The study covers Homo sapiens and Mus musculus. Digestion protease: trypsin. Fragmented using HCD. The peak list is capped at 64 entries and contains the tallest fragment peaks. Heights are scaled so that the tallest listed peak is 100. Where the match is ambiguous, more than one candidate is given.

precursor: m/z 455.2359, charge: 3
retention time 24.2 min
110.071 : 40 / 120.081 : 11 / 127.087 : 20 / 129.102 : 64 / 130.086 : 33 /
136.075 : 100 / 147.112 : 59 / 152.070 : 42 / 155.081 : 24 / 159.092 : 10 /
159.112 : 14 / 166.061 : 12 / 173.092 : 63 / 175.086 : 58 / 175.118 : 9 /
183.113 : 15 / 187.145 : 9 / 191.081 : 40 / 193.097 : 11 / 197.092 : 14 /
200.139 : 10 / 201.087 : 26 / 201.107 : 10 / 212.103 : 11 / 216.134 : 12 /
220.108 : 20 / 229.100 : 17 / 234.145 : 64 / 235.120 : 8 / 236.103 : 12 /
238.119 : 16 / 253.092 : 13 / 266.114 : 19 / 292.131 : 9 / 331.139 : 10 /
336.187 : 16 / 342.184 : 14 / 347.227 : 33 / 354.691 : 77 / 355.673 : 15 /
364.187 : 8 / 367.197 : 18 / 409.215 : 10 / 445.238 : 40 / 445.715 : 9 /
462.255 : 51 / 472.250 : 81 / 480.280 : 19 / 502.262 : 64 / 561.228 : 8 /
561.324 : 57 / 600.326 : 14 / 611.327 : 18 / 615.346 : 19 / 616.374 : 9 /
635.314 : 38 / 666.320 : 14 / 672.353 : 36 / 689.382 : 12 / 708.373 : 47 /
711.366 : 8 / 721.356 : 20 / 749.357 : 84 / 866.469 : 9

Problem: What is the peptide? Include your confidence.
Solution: RLSDYNIGPNSK 99%

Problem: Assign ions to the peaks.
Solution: 136.08: Imm-Y, 749.36: b6, 472.25: b4, 502.26: y5, 129.10: y1-H2O, 234.15: y2, 147.11: y1, 445.24: y4, 635.31: b5, 130.09: y1-NH3, 127.09: b2-NH3++, 615.35: y6, 216.13: y2-H2O

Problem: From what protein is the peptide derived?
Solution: Ubiquitin-like protein 4A (Ubl4a, P21126, Mus musculus), residues 55 to 66 (other genes whose proteins hold it: 2).

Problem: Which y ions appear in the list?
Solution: y1, y2, y4, y5 and y6.